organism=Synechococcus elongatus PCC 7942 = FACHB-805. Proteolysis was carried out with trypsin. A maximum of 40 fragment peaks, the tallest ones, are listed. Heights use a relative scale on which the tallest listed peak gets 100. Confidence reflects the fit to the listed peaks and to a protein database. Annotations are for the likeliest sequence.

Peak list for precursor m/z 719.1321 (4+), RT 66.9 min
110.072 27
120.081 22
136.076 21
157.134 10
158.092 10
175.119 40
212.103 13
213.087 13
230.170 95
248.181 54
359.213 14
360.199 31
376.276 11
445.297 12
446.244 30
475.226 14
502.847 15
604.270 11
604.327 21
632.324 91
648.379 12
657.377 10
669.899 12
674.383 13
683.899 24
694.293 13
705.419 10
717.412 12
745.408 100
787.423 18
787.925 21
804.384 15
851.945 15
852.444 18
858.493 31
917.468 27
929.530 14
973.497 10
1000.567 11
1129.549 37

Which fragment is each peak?
158.092,y1-NH3
175.119,y1
213.087,int(PD)
230.170,intact tag
359.213,b1
360.199,y3
445.297,int(SK[TMT6plex])
446.244,b2
475.226,y4
604.270,y5
604.327,a3
632.324,b3
657.377,int(SK[TMT6plex]PD)
717.412,a4
745.408,b4
787.423,y12++
787.925,y12++ isotope
804.384,y7
851.945,y13++
852.444,y13++ isotope
858.493,b5
917.468,y8
929.530,b6
1129.549,y10

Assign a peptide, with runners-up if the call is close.
[TMT6plex]-ESWILANQESK[TMT6plex]PDLSLEDNAR
Probability correct: 0.99

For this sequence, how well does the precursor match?
The calculated m/z comes out at 719.1316, for an error of +0.7 ppm.